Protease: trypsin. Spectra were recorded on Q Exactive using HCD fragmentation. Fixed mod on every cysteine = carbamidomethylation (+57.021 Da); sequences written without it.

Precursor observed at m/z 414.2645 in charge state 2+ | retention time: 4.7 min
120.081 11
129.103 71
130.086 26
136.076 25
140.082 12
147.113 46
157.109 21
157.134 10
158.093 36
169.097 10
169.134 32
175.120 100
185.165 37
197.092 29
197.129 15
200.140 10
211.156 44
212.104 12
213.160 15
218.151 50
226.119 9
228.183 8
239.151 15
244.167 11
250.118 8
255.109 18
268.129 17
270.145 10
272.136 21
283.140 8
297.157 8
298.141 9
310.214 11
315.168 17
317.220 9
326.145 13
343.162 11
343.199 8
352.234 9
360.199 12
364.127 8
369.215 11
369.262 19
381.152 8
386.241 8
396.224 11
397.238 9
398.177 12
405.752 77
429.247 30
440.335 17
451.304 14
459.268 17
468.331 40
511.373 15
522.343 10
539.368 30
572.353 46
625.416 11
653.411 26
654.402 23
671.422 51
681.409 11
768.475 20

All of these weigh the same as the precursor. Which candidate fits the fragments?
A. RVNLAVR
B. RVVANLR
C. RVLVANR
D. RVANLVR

Option C, RVLVANR. Matched b and y fragment ions: 4 for A, 4 for B, 9 for C and 4 for D.

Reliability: 0.99
Assignments: y1 (175.120); precursor-NH3^2+ (405.752); y6 (671.422); y5 (572.353); b4 (468.331); VL-CO internal (185.165); y1-NH3 (158.093); b5 (539.368); b6 (653.411); y1-H2O (157.109); y2-NH3 (272.136); b3 (369.262); a4 (440.335); y4 (459.268); VL internal (213.160); b2-NH3 (239.151); a5 (511.373); b4-NH3 (451.304); y3 (360.199); a6 (625.416); b5-NH3 (522.343); b3-NH3 (352.234); a2 (228.183)